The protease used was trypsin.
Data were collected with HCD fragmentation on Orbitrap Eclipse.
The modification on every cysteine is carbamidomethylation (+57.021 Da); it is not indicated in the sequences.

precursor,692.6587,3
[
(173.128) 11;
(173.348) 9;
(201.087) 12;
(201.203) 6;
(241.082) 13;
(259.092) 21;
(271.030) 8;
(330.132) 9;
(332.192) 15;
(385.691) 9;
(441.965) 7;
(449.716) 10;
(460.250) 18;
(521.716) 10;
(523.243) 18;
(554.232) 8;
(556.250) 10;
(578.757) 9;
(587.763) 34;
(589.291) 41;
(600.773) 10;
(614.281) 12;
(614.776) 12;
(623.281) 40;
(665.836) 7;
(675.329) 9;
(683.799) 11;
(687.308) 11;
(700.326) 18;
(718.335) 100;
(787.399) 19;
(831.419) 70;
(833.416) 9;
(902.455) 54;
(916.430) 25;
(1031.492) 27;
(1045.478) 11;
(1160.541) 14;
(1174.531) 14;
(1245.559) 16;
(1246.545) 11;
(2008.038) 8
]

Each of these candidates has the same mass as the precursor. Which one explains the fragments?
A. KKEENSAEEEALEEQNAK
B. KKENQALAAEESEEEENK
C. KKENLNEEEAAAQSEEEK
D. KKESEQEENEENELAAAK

A. b and y ions that find a matching peak: 15 for A, 0 for B, 0 for C and 0 for D.

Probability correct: 0.99
Annotated peaks:
y3 332.192
y4 460.250
y5 589.291
y6 718.335
y7 831.419
y8 902.455
y9 1031.492
y10 1160.541
b7 787.399
b8 916.430
b9 1045.478
b9++ 523.243
b10++ 587.763
b11 1245.559
b11++ 623.281
y6-H2O 700.326
b8-H2O++ 449.716
b10-H2O++ 578.757
b11-H2O++ 614.281
int. AE 201.087
int. EE-H2O 241.082
int. EE 259.092